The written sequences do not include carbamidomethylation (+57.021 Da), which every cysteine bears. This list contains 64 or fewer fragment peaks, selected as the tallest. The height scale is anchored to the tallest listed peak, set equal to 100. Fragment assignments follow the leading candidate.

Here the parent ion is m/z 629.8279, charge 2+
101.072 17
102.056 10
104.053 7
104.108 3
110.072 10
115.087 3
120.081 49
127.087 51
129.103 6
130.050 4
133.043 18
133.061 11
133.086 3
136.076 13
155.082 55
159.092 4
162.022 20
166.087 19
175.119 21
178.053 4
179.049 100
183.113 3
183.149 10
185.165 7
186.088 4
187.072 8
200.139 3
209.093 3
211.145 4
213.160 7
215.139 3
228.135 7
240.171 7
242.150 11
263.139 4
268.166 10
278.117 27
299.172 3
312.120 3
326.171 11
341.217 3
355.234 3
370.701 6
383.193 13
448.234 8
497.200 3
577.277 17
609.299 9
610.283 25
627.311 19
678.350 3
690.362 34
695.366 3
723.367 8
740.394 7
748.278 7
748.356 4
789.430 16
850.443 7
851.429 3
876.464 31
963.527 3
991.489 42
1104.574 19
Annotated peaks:
175.119  y1+ +R
448.234  y3+ +CL
577.277  y4+ +E
690.362  y5+ +L
789.430  y6+ +V
876.464  y7+ +S
991.489  y8+ +D
1104.574  y9+ +L
155.082  b2+ +GP
268.166  b3+ +L
383.193  b4+ +D
127.087  a2+
240.171  a3+
326.171  PLD internal
102.056  imm. E
133.043  imm. C(cam)
Peptide matches:
1) GPLDSVLECLR	0.99
Precursor mass error: +2.0 ppm; Measured neutral mass: 1257.641 Da; Residues the ladder does not order: G1-P2, C9-L10

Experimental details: The origin of the sample is Macrostomum lignano. Enzymatic digestion was performed using trypsin. Instrument: Q Exactive, HCD.